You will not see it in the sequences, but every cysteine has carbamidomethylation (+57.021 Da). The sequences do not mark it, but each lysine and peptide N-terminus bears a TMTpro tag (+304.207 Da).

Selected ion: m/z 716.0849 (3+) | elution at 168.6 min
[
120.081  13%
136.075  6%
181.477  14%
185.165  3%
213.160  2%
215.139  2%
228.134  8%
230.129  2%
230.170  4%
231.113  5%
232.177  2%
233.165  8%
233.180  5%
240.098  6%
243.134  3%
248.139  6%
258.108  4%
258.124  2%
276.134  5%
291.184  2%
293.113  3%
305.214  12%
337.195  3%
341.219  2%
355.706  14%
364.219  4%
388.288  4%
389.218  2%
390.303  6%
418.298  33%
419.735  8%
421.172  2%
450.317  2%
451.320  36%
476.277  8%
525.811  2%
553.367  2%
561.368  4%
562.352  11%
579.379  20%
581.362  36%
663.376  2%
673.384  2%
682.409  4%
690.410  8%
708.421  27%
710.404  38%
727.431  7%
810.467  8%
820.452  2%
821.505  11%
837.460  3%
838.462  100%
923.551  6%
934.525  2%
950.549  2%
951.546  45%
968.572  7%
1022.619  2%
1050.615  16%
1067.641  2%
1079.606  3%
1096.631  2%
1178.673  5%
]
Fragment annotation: {"838.462": "b(4)+", "951.546": "b(5)+", "710.404": "b(3)+", "581.362": "b(2)+", "451.320": "y(1)+", "418.298": "b(1)+", "708.421": "y(3)+", "579.379": "y(2)+", "1050.615": "b(6)+", "120.081": "imm F", "305.214": "intact tag", "821.505": "y(4)+", "562.352": "y(2)-NH3+", "810.467": "a(4)+", "690.410": "y(3)-H2O+", "228.134": "internal VQ", "476.277": "y(5)-NH3++", "968.572": "y(5)+", "240.098": "internal EQ-H2O", "136.075": "imm Y", "923.551": "a(5)+", "390.303": "a(1)+", "248.139": "internal QF-CO", "276.134": "internal QF", "1178.673": "b(7)+", "258.108": "internal EQ", "682.409": "a(3)+", "561.368": "y(2)-H2O+", "293.113": "internal YE", "185.165": "internal LV-CO", "1079.606": "y(6)-NH3+", "243.134": "internal IE", "1096.631": "y(6)+", "553.367": "a(2)+", "421.172": "internal YEQ", "1022.619": "a(6)+", "934.525": "b(5)-NH3+", "389.218": "internal QFI", "213.160": "internal LV", "215.139": "internal IE-CO", "820.452": "b(4)-H2O+", "341.219": "internal QLV"}
Likeliest peptide: LYEQLVQFIEQK
Confidence in the match: 99%
Chemical formula: C88[13C]14H162N18[15N]4O27
Monoisotopic mass: 2145.2331 Da
Error: -0.1 ppm
Share of listed intensity explained: 84%
Backbone bonds with an ion: 11 of 11
Observed mass: 2145.233 Da

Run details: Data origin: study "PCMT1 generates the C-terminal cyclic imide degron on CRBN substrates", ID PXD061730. The study covers Homo sapiens and Mus musculus. Conditions of this sample: run type: fraction series; material: hippocampus; tmt channels: wild type and Crbn knockout mice (4 each); fraction: 7. Proteolysis: trypsin. The fragmentation method was HCD, and the measurements were made on Orbitrap Eclipse.